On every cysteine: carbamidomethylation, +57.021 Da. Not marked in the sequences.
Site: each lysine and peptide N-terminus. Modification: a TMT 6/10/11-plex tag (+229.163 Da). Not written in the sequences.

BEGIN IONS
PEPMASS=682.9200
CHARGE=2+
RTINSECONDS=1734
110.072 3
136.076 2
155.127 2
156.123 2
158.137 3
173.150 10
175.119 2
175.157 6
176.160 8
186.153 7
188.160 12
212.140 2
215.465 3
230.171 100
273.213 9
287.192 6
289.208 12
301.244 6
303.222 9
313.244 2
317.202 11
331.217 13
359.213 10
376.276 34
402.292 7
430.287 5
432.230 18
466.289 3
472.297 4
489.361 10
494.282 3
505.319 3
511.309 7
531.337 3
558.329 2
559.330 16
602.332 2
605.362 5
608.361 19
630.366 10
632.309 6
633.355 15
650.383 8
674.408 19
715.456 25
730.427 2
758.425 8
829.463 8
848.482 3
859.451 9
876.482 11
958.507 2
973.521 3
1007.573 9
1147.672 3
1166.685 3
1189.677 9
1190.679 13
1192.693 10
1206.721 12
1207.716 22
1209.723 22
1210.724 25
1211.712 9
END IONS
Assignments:
ion	m/z
y1 +K	376.276
y2 +I	489.361
y4 +PE	715.456
b1 +T	331.217
b2 +Y	494.282
b3 +R	650.383
b5 +PE	876.482
b3-NH3	633.355
b5-NH3	859.451
a1	303.222
a2	466.289
a5	848.482
parent-NH3 2+	674.408
Imm-Y	136.076
whole tag	230.171
Putative peptide: TYRPEIK - probable
Formula: C57[13C]8H107N13[15N]2O16 | Monoisotopic mass: 1363.8229 Da | Precursor error: +1.8 ppm | Share of listed intensity explained: 41% | Bond coverage: 5 of 6 | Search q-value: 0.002 | Source protein: Laminin subunit alpha-2 (Lama2, Q60675) | Residues: 2153-2159 | Precursor neutral mass: 1363.825 Da

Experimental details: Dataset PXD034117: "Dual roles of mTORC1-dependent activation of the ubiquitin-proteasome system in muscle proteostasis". This one is from Mus musculus. Recorded for this sample: material: skeletal muscle. Digested with trypsin. Instrument for these spectra: Q Exactive HF.